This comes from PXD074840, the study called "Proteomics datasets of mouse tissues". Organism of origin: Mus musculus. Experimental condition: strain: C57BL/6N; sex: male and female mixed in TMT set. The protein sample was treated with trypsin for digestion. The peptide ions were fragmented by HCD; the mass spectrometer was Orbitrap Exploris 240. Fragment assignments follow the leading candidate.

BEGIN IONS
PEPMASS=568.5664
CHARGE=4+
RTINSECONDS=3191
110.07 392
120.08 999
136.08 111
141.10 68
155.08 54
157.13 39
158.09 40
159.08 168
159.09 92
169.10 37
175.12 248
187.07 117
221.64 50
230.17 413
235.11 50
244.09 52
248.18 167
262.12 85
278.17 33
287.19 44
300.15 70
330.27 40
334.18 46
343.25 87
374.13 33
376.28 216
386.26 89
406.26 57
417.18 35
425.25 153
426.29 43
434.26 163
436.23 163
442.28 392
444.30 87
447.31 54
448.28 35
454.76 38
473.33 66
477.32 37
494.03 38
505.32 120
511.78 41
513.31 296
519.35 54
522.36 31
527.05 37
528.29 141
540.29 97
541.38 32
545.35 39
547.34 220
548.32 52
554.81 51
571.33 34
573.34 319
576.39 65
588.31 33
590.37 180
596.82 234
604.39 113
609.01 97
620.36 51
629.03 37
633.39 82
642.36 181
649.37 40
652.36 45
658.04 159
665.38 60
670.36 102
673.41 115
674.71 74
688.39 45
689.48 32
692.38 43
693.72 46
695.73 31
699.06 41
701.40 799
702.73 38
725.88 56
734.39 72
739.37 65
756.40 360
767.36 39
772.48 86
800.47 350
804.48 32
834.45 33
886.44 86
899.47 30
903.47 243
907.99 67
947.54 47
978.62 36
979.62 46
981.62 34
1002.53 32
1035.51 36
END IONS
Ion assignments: y1 at 175.12, y3 at 436.23, y5++ at 454.76, y6++ at 528.29, y7++ at 596.82, y8++ at 670.36, y9++ at 734.39, y10+++ at 609.01, y11+++ at 658.04, y12+++ at 695.73, b2 at 187.07, b3 at 300.15, b5 at 804.48, y1-NH3 at 158.09, y7-NH3++ at 588.31, y9-NH3++ at 725.88, a2 at 159.08, int(FK[+229.1629]D) at 620.36, int(FK[+229.1629]Q) at 633.39, imm(H) at 110.07, imm(F) at 120.08, intact tag at 230.17
Candidates, best first:
1) DAIFK[+229.1629]QFHFK[+229.1629]DFNR (confidence 99%)
Precursor error: -0.0 ppm
Cleavages seen: 10 of 13
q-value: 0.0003
Protein: Pterin-4-alpha-carbinolamine dehydratase (Pcbd1, P61458)
Protein's organism: Mus musculus
Precursor neutral mass: 2270.236 Da
Order not fixed by the main ion series: D1-A2, K10-D11, F12-N13